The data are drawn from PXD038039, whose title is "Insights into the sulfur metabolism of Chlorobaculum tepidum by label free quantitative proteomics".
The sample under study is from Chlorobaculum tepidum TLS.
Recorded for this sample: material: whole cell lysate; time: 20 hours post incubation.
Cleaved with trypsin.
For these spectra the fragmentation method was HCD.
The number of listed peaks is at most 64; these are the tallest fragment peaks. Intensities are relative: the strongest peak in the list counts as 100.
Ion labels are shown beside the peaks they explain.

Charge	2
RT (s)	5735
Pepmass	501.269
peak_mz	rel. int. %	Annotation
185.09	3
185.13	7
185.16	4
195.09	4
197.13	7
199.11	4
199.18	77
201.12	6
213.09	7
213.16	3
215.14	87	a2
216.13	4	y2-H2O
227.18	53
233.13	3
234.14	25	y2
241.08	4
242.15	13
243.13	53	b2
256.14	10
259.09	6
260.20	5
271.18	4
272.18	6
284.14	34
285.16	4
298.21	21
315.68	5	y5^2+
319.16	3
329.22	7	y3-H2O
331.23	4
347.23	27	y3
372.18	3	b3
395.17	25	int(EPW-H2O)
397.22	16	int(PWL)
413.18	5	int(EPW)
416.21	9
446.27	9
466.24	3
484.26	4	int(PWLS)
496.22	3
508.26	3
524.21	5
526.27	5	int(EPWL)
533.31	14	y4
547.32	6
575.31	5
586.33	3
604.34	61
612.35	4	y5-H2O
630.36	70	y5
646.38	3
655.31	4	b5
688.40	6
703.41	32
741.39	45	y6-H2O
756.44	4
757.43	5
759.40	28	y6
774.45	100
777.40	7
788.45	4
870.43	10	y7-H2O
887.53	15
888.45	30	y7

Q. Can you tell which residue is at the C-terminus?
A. Residue: lysine (K).

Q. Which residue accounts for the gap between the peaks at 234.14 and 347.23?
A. The match is leucine or isoleucine (L/I): gap 113.09, residue mass 113.08.

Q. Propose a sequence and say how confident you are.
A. LEEPWLSK
Match probability: 99%
Next best: none
Looks chimeric with: ILAVGTSALR/2 at m/z 500.81, with 227.18: b2 | 298.21: b3 | 446.27: y4 | 547.32: y5 | 604.34: y6 | 703.41: y7 | 774.45: y8 | 887.53: y9